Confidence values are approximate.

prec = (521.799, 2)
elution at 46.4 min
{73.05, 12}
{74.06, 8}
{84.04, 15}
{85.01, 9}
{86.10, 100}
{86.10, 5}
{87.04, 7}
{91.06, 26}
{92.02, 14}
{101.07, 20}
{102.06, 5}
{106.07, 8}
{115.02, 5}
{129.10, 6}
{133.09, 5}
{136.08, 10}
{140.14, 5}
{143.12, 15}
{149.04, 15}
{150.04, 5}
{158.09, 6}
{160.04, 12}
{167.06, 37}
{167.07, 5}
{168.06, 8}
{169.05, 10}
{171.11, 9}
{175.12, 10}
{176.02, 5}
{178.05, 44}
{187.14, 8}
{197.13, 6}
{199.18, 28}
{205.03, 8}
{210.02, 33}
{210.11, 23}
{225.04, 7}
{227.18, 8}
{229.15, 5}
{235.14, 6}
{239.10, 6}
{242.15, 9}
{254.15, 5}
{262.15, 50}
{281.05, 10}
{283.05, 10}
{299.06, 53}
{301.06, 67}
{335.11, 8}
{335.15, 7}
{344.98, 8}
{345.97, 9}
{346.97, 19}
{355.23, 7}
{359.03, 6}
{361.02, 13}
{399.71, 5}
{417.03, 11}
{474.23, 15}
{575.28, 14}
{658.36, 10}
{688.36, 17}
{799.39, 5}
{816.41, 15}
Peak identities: 175.12 y1; 262.15 y2; 474.23 y4; 575.28 y5; 688.36 y6; 816.41 y7; 227.18 b2; 355.23 b3; 158.09 y1-NH3; 799.39 y7-NH3; 399.71 y7-H2O^2; 199.18 a2; 74.06 immonium T; 84.04 immonium Q-NH3; 86.10 immonium L/I; 101.07 immonium Q
Interpretation: ILQLTPDSR
Estimated probability: 99%
PTMs: none
Chemical formula: C45H79N13O15
Theoretical neutral mass: 1041.5819 Da
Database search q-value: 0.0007
Order not shown by the fragments: P6-D7

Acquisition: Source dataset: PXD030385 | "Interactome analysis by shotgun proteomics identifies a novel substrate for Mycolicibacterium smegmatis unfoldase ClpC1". Organism of origin: Mycolicibacterium smegmatis MC2 155. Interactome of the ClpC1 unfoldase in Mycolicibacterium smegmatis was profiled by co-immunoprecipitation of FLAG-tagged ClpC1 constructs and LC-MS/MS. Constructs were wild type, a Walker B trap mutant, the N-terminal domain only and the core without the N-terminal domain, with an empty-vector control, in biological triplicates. Sample details: strain: MC2155; treatment: anti-FLAG co-immunoprecipitation. Digestion of the proteins employed trypsin. What were the spectra measured on? Q Exactive.